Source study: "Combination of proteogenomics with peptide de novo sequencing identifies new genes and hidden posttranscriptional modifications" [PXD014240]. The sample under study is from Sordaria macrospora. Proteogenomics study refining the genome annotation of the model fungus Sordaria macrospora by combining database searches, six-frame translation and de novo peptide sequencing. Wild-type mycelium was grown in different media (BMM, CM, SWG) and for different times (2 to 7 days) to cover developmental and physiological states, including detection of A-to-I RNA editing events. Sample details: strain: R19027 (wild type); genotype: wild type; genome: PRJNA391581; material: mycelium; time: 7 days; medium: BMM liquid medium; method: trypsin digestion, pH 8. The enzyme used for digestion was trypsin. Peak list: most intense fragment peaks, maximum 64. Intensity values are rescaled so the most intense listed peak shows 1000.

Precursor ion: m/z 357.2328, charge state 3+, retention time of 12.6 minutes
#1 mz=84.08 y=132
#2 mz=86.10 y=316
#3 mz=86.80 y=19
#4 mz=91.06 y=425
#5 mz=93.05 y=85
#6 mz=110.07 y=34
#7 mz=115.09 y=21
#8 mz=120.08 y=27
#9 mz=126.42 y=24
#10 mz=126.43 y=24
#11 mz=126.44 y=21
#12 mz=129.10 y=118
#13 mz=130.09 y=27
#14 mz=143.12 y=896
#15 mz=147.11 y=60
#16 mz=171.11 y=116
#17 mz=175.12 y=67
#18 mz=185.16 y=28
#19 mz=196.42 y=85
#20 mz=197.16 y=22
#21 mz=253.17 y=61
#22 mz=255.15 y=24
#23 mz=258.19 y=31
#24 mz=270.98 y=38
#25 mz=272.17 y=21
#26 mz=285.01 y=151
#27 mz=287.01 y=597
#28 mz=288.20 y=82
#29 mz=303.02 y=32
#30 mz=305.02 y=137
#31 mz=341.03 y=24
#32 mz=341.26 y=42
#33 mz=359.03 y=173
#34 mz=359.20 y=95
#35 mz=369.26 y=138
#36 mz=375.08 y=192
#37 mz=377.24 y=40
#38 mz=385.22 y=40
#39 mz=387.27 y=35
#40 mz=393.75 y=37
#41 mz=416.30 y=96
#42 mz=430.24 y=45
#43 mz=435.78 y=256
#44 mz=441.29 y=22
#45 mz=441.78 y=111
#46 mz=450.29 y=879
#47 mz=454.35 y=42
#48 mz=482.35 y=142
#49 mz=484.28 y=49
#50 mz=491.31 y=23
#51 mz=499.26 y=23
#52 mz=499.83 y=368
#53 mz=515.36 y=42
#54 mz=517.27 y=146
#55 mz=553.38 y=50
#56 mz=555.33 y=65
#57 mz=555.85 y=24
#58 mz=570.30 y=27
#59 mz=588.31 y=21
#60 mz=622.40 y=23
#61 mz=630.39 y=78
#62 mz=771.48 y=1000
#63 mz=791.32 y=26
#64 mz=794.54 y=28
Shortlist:
#1 AVIRDVLRK [0.99]
Molecular formula: C47H88N16O12 | Precursor mass error: -0.2 ppm | Explained intensity: 43% | Bonds covered: 7 of 8 | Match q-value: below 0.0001 | Source protein: triacylglycerol lipase (SMACR_02199, A0A8S8ZSX2) | Stretches of unproven order: L7-R8
Ion assignments: 147.11 [y1] | 416.30 [y3] | 515.36 [y4] | 258.19 [y4 2+] | 630.39 [y5] | 393.75 [y6 2+] | 450.29 [y7 2+] | 499.83 [y8 2+] | 171.11 [b2] | 555.33 [b5] | 129.10 [y1-H2O] | 130.09 [y1-NH3] | 441.29 [y7-H2O 2+] | 441.78 [y7-NH3 2+] | 491.31 [y8-NH3 2+] | 143.12 [a2] | 385.22 [internal IRD] | 84.08 [imm K-NH3] | 86.10 [imm L/I]
Probable co-eluting peptide: RVILASASPR, 3+, precursor 357.22. Ions: 175.12 [y1] | 272.17 [y2] | 359.20 [y3] | 369.26 [b3] | 430.24 [y4] | 482.35 [b4] | 517.27 [y5] | 553.38 [b5] | 588.31 [y6]